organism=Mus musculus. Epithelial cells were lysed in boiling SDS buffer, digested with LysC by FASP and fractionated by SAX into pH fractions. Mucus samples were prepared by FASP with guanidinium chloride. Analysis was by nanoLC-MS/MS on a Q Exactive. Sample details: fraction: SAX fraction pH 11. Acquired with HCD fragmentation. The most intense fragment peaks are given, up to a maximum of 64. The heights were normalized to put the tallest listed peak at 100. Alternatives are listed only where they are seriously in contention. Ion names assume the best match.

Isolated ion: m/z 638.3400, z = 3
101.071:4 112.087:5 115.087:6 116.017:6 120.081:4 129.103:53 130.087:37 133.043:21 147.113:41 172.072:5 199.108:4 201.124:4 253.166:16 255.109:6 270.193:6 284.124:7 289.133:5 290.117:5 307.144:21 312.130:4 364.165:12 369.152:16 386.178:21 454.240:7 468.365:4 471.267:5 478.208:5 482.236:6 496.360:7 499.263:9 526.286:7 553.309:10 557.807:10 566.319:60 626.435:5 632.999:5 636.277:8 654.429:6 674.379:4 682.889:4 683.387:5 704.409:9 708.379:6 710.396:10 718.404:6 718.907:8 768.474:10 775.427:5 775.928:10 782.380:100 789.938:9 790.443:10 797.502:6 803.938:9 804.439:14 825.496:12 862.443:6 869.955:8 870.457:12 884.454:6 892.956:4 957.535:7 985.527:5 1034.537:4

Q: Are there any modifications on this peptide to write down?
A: Yes. The peptide carries the following: carbamidomethylation on C17.

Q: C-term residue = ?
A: It is lysine (K).

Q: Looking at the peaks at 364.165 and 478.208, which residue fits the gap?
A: Observed 114.043, residue mass 114.043, matched to asparagine (N).

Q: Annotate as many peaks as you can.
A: 782.38 [b8] | 566.32 [y10^2] | 129.10 [y1-18] | 147.11 [y1] | 130.09 [y1-17] | 386.18 [b4] | 307.14 [y2] | 133.04 [imm(C(cam))] | 369.15 [b4-17] | 804.44 [b16^2 13C] | 364.17 [y3] | 557.81 [y10-17^2] | 553.31 [int. PADLR] | 499.26 [b5] | 803.94 [b16^2] | 636.28 [y6] | 718.91 [b14^2 13C] | 526.29 [b10^2] | 496.36 [int. LRII] | 284.12 [int. PAD] | 718.40 [b14^2] | 270.19 [int. RI] | 862.44 [y8] | 482.24 [b5-17] | 112.09 [imm(R-17)] | 683.39 [b13^2 13C] | 775.43 [b15^2] | 478.21 [y4] | 172.07 [int. NG] | 290.12 [y2-17] | 289.13 [y2-18] | 471.27 [a5] | 682.89 [b13^2] | 674.38 [b13-17^2] | 201.12 [int. IS] | 1034.54 [b10-17]

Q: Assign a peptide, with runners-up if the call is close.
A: GGDRIPADLRIISANGC(cam)K - very strong, 99%

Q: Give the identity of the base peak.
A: That peak, m/z 782.380, is b8: the first 8 residues (GGDRIPAD), charge 1+.